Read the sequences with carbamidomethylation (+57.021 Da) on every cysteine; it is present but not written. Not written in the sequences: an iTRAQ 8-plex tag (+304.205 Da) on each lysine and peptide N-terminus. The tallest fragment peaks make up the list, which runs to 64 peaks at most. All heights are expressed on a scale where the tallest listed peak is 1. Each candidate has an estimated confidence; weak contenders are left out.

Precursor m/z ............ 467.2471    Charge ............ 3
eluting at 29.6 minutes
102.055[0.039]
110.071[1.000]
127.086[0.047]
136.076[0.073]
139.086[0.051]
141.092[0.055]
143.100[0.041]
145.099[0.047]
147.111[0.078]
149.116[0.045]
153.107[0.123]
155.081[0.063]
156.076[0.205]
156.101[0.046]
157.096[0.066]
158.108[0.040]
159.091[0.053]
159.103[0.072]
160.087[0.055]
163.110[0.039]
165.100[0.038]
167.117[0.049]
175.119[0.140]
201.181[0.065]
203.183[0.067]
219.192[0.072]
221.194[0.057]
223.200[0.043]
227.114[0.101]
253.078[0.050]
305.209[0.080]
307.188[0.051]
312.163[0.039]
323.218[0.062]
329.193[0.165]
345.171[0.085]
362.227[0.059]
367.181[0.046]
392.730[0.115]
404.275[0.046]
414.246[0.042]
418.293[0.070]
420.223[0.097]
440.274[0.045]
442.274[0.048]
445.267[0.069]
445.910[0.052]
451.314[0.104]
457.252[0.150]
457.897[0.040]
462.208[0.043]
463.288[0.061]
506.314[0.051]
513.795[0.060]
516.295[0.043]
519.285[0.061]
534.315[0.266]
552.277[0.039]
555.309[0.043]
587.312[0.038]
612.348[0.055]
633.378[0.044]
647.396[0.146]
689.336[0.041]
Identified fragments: E immonium at 102.06, H immonium at 110.07, y2 at 227.11, cleaved tag at 305.21, b1 at 362.23, b5 2+ at 392.73, b2-H2O at 445.27, parent-CH4SO 3+ at 445.91, b6 2+ at 457.25, a3 at 506.31, b7 2+ at 513.80, b3-H2O at 516.30, b3 at 534.32, y5-CH4SO at 552.28, b8 2+ at 587.31, b4 at 647.40, y6-CH4SO at 689.34
Call: GTAIHELM(ox)HA (0.99)
Precursor error: -2.7 ppm
Bond coverage: 7 of 9
Source protein: Metalloendopeptidase (C7M84_020532, A0A3R7QAF3)
Residues: 147-156
Protein's organism: Penaeus vannamei
Precursor neutral mass: 1398.719 Da
Peptide ends: one end was not made by the enzyme
Residues whose order the peaks leave open: T2-A3, H9-A10

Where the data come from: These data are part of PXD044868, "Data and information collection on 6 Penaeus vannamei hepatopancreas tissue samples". Taxon: Penaeus vannamei. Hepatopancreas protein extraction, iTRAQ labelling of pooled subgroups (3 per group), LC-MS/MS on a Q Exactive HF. Digested with trypsin. The instrument in this experiment was Q Exactive HF.